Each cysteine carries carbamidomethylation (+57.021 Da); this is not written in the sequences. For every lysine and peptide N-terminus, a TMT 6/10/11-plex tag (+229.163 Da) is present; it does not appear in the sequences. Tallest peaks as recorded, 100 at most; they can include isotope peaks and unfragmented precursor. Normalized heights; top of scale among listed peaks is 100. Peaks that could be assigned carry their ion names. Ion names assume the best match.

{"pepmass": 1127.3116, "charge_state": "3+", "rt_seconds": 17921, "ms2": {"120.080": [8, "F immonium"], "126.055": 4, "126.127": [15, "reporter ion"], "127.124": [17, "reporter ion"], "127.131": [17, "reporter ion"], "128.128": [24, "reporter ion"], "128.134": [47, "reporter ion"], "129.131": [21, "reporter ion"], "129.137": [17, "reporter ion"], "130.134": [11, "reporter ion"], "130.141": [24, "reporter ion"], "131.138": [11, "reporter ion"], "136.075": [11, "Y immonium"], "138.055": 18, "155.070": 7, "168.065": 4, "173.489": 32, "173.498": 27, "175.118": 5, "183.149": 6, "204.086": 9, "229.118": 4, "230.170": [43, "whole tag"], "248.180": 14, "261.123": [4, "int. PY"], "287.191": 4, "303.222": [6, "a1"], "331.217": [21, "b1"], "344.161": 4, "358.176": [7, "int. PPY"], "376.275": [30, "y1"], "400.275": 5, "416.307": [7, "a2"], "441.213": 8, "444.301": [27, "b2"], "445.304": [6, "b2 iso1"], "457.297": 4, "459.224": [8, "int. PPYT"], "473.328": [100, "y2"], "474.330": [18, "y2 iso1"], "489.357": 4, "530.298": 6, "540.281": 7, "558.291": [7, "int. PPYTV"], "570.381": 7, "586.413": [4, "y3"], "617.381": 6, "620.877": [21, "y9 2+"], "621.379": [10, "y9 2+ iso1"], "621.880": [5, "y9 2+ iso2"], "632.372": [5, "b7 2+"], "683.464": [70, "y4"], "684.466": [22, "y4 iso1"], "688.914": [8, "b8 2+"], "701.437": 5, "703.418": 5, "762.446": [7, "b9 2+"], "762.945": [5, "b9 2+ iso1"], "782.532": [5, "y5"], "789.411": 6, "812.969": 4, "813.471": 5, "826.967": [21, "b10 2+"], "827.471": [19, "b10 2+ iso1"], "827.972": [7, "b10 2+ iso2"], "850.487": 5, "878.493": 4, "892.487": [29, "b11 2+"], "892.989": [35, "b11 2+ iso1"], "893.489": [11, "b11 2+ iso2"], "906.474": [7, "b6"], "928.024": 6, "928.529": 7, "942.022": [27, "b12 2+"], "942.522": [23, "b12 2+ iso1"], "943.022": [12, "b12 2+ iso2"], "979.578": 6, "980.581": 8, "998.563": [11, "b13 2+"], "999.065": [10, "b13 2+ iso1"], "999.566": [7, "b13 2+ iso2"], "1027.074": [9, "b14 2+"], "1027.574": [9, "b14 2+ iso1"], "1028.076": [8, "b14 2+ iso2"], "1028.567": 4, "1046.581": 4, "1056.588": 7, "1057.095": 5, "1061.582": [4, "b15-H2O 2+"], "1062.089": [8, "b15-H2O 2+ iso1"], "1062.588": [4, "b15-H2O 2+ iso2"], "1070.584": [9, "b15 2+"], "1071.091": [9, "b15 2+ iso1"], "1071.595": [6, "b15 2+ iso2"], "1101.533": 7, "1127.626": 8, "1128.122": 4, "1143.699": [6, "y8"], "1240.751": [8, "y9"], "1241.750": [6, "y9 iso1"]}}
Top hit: TIPYSDKLFEMVLGSPPYTVPLPK
Assignment confidence: 99%
Modified residues: only the fixed ones
Calculated mass: 3378.9122 Da
Error: +0.2 ppm
Share of listed intensity explained: 77%
Backbone bonds with an ion: 18 of 23
Order not shown by the fragments: P3-D6, P17-T19

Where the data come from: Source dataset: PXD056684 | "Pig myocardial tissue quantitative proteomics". Sample source (organism): Sus scrofa domesticus. Recorded for this sample: strain: Large White; material: myocardial tissue. Proteins were subjected to digestion with trypsin. Spectra were acquired by HCD fragmentation; the instrument was Orbitrap Fusion.